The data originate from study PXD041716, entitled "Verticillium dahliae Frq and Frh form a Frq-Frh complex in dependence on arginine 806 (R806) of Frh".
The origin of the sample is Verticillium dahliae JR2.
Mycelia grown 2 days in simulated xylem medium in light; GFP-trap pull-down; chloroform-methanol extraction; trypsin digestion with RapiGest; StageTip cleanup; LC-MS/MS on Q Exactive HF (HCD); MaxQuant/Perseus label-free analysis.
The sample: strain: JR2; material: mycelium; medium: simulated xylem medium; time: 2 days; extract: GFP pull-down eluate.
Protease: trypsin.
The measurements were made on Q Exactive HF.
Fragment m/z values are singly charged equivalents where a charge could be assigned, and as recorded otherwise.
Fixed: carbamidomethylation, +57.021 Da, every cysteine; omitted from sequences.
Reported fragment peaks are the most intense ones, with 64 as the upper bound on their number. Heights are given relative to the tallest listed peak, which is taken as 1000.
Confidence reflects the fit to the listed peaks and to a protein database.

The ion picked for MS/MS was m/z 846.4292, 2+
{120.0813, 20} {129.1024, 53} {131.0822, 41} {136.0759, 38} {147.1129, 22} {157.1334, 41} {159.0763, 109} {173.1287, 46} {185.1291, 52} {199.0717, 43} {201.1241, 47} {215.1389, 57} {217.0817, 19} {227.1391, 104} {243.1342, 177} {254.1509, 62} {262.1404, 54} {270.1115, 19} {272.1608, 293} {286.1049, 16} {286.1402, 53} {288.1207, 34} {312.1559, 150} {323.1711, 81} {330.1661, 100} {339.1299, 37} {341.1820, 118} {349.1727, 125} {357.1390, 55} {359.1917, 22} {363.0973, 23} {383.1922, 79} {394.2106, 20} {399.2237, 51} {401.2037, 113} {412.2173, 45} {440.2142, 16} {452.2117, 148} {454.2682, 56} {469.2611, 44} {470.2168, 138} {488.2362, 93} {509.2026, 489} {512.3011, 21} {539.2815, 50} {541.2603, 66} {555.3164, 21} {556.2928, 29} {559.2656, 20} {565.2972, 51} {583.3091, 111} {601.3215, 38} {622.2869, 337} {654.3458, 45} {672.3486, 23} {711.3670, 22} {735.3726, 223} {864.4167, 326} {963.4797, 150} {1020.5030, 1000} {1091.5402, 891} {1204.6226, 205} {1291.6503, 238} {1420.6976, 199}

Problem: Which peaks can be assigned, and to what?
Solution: y1 +K 147.1129, y2 +D 262.1404, y3 +S 349.1727, y4 +C 509.2026, y5 +L 622.2869, y6 +I 735.3726, y7 +E 864.4167, y8 +V 963.4797, y9 +G 1020.5030, y10 +A 1091.5402, y11 +L 1204.6226, y12 +S 1291.6503, y13 +E 1420.6976, b2 +SA 159.0763, b3 +I 272.1608, b4 +E 401.2037, b5 +S 488.2362, b6 +L 601.3215, b7 +A 672.3486, y1-H2O 129.1024, b3-H2O 254.1509, b4-H2O 383.1922, b6-H2O 583.3091, b7-H2O 654.3458, b8-H2O 711.3670, a2 131.0822, internal-AI-CO 157.1334, internal-SL-CO 173.1287, internal-AI 185.1291, internal-ES-H2O 199.0717, internal-SL 201.1241, internal-IE-CO 215.1389, internal-ES 217.0817, internal-IE 243.1342, internal-GVE 286.1402, internal-IES-H2O 312.1559, internal-IES 330.1661, internal-CSD 363.0973, internal-GVEI 399.2237

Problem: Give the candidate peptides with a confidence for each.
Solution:
  SAIESLAGVEILCSDK (prob. 99%)

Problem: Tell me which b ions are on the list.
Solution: b2, b3, b4, b5, b6 and b7.

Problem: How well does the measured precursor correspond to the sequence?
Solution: That is an error of -0.5 ppm, since the calculated m/z is 846.4297.

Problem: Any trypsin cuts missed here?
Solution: Count: 0.